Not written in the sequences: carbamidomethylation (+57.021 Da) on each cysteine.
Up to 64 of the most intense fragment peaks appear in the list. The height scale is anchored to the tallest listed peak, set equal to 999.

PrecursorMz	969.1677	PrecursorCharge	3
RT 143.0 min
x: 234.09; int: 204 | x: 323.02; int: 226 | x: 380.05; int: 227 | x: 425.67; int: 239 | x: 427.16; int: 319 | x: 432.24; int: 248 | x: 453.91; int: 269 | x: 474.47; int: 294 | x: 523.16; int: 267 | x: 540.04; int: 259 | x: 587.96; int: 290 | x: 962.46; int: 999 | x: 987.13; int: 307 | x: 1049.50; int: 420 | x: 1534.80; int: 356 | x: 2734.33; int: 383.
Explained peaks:
- 432.24: y4
- 962.46: y9
- 1049.50: y10
- 2734.33: y25
ID: GIINSILAQSCTEILELSPSSVCVGEK at M+1
Est. probability: 60%
Could also be: something unlisted (prob. 40%)

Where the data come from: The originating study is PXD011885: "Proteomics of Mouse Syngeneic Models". Species sampled: Mus musculus. Conditions of this sample: strain: RENCA; tumor type: renal cancer; extract: membrane-enriched fraction. The proteins had been digested by trypsin. Data were collected with HCD fragmentation on Q Exactive.